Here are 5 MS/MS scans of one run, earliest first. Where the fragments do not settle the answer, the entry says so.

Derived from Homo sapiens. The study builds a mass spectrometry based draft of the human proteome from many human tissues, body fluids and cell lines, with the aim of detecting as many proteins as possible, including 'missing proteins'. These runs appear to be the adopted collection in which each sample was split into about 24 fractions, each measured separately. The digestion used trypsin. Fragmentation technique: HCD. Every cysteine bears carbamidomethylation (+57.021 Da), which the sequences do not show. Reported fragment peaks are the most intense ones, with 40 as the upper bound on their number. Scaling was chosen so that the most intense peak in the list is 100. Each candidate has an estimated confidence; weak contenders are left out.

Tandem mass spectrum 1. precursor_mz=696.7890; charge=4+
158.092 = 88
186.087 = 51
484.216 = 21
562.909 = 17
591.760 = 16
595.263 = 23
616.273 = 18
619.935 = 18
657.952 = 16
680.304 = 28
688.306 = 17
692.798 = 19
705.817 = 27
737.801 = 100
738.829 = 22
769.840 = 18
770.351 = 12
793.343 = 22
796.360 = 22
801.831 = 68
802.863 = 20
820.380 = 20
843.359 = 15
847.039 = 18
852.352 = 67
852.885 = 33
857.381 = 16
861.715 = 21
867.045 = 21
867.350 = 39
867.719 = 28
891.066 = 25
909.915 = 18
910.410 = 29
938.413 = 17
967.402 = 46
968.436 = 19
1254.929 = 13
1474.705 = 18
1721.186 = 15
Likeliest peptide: NAAGHGSSGGGGGNTQDECAEYREQM[Oxidation]K
Chance of being right: 90%
Elemental formula: C107H166N38O46S2 | Explained intensity: 41% | Precursor neutral mass: 2783.127 Da | Residues whose order the peaks leave open: N1-A2, G4-S7, S8-G13, D17-K27
Identified fragments:
158.092 = 88 a2
186.087 = 51 b2
484.216 = 21 ?
562.909 = 17 ?
591.760 = 16 ?
595.263 = 23 b7
616.273 = 18 ?
619.935 = 18 ?
657.952 = 16 ?
680.304 = 28 ?
688.306 = 17 ?
692.798 = 19 ?
705.817 = 27 ?
737.801 = 100 y11++
738.829 = 22 ?
769.840 = 18 ?
770.351 = 12 ?
793.343 = 22 ?
796.360 = 22 ?
801.831 = 68 y12++
802.863 = 20 ?
820.380 = 20 ?
843.359 = 15 y24+++
847.039 = 18 ?
852.352 = 67 y13++
852.885 = 33 ?
857.381 = 16 ?
861.715 = 21 ?
867.045 = 21 ?
867.350 = 39 ?
867.719 = 28 ?
891.066 = 25 ?
909.915 = 18 ?
910.410 = 29 ?
938.413 = 17 ?
967.402 = 46 b13
968.436 = 19 ?
1254.929 = 13 ?
1474.705 = 18 ?
1721.186 = 15 ?

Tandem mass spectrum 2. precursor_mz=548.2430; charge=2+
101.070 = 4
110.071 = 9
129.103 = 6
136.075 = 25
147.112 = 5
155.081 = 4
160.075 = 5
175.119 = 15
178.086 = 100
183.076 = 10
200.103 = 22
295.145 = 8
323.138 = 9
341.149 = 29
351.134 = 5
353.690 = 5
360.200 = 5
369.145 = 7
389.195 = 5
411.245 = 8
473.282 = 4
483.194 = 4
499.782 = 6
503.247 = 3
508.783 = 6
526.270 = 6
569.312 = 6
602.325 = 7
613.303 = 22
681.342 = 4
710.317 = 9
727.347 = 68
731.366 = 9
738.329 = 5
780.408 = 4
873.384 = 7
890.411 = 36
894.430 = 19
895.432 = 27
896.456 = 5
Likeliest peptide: [Acetyl]-YYNSDVHR
Chance of being right: 99%
Elemental formula: C48H66N14O16 | Explained intensity: 64% | Precursor neutral mass: 1094.471 Da | Residues whose order the peaks leave open: V6-H7
Identified fragments:
101.070 = 4 ?
110.071 = 9 Imm-H
129.103 = 6 ?
136.075 = 25 Imm-Y
147.112 = 5 ?
155.081 = 4 ?
160.075 = 5 ?
175.119 = 15 y1
178.086 = 100 a1
183.076 = 10 ?
200.103 = 22 ?
295.145 = 8 ?
323.138 = 9 ?
341.149 = 29 a2
351.134 = 5 b2-H2O
353.690 = 5 ?
360.200 = 5 ?
369.145 = 7 b2
389.195 = 5 ?
411.245 = 8 y3
473.282 = 4 ?
483.194 = 4 ?
499.782 = 6 ?
503.247 = 3 ?
508.783 = 6 ?
526.270 = 6 y4
569.312 = 6 ?
602.325 = 7 ?
613.303 = 22 y5
681.342 = 4 ?
710.317 = 9 y6-NH3
727.347 = 68 y6
731.366 = 9 ?
738.329 = 5 ?
780.408 = 4 ?
873.384 = 7 y7-NH3
890.411 = 36 y7
894.430 = 19 ?
895.432 = 27 ?
896.456 = 5 ?

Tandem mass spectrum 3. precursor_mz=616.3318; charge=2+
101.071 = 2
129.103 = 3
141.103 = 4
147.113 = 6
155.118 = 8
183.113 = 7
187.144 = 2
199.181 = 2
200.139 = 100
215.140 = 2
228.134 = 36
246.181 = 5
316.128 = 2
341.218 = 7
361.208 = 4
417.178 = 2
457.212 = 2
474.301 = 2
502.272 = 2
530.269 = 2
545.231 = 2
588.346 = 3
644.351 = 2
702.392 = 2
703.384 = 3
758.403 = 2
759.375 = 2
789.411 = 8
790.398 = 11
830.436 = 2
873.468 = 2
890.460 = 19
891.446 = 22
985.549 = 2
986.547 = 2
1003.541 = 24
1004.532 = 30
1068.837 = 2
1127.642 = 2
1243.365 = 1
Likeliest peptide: NILTSNNIDVK isolated at M+1
Chance of being right: 40%
Not ruled out: NILTSN[Deamidated]NIDVK (confidence 40%); NILTSNN[Deamidated]IDVK (confidence 10%)
Precursor neutral mass: 1230.649 Da (M+1 peak)
Identified fragments (top candidate):
101.071 = 2 ?
129.103 = 3 y1-H2O
141.103 = 4 ?
147.113 = 6 y1
155.118 = 8 ?
183.113 = 7 ?
187.144 = 2 internal LT-CO
199.181 = 2 ?
200.139 = 100 a2
215.140 = 2 internal LT
228.134 = 36 b2
246.181 = 5 y2
316.128 = 2 internal SNN
341.218 = 7 b3
361.208 = 4 y3
417.178 = 2 ?
457.212 = 2 ?
474.301 = 2 ?
502.272 = 2 y9++
530.269 = 2 ?
545.231 = 2 ?
588.346 = 3 ?
644.351 = 2 ?
702.392 = 2 ?
703.384 = 3 ?
758.403 = 2 ?
759.375 = 2 ?
789.411 = 8 y7
790.398 = 11 ?
830.436 = 2 ?
873.468 = 2 ?
890.460 = 19 y8
891.446 = 22 ?
985.549 = 2 ?
986.547 = 2 ?
1003.541 = 24 y9
1004.532 = 30 ?
1068.837 = 2 ?
1127.642 = 2 ?
1243.365 = 1 ?

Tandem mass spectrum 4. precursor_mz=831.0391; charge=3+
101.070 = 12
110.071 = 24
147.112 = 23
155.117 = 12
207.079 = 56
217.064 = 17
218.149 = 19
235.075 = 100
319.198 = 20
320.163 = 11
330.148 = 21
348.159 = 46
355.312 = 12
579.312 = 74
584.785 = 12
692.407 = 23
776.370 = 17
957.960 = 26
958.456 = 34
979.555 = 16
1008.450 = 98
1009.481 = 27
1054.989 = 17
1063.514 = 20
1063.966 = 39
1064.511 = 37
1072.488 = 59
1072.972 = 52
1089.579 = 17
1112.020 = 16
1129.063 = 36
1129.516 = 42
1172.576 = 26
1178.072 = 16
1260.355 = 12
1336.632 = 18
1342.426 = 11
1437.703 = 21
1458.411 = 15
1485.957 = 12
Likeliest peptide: M[Oxidation]SLQTDEDEHSIEMHLPYTAK
Chance of being right: 90%
Elemental formula: C105H163N27O39S2 | Explained intensity: 55% | Precursor neutral mass: 2490.095 Da | Residues whose order the peaks leave open: M1-S2, T5-H15, P17-Y18
Identified fragments:
101.070 = 12 Imm-Q
110.071 = 24 Imm-H
147.112 = 23 y1
155.117 = 12 ?
207.079 = 56 a2
217.064 = 17 b2-H2O
218.149 = 19 y2
235.075 = 100 b2
319.198 = 20 y3
320.163 = 11 a3
330.148 = 21 b3-H2O
348.159 = 46 b3
355.312 = 12 ?
579.312 = 74 y5
584.785 = 12 ?
692.407 = 23 y6
776.370 = 17 ?
957.960 = 26 ?
958.456 = 34 ?
979.555 = 16 ?
1008.450 = 98 y17++
1009.481 = 27 ?
1054.989 = 17 ?
1063.514 = 20 ?
1063.966 = 39 y18-NH3++
1064.511 = 37 ?
1072.488 = 59 y18++
1072.972 = 52 ?
1089.579 = 17 ?
1112.020 = 16 ?
1129.063 = 36 ?
1129.516 = 42 ?
1172.576 = 26 ?
1178.072 = 16 ?
1260.355 = 12 ?
1336.632 = 18 ?
1342.426 = 11 ?
1437.703 = 21 ?
1458.411 = 15 ?
1485.957 = 12 ?

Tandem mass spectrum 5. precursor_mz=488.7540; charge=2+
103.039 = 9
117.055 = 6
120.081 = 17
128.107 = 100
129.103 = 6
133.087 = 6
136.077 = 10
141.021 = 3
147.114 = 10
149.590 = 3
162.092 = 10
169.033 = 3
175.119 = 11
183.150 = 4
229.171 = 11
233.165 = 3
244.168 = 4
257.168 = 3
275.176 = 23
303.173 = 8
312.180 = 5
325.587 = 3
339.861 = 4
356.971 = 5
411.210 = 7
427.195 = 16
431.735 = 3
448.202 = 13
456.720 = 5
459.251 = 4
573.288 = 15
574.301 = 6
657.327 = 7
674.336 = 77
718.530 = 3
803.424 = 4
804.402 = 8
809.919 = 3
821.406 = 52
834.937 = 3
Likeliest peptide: [Acetyl]-IFTNFHR
Chance of being right: 50%
Not ruled out: [Acetyl]-LFTNFHR (confidence 50%)
Precursor neutral mass: 975.493 Da
Identified fragments (top candidate):
103.039 = 9 ?
117.055 = 6 ?
120.081 = 17 Imm-F
128.107 = 100 a1
129.103 = 6 ?
133.087 = 6 ?
136.077 = 10 ?
141.021 = 3 ?
147.114 = 10 ?
149.590 = 3 ?
162.092 = 10 ?
169.033 = 3 ?
175.119 = 11 y1
183.150 = 4 ?
229.171 = 11 ?
233.165 = 3 ?
244.168 = 4 ?
257.168 = 3 ?
275.176 = 23 a2
303.173 = 8 b2
312.180 = 5 y2
325.587 = 3 ?
339.861 = 4 ?
356.971 = 5 ?
411.210 = 7 y6++
427.195 = 16 ?
431.735 = 3 ?
448.202 = 13 ?
456.720 = 5 ?
459.251 = 4 y3
573.288 = 15 y4
574.301 = 6 ?
657.327 = 7 ?
674.336 = 77 y5
718.530 = 3 ?
803.424 = 4 ?
804.402 = 8 ?
809.919 = 3 ?
821.406 = 52 y6
834.937 = 3 ?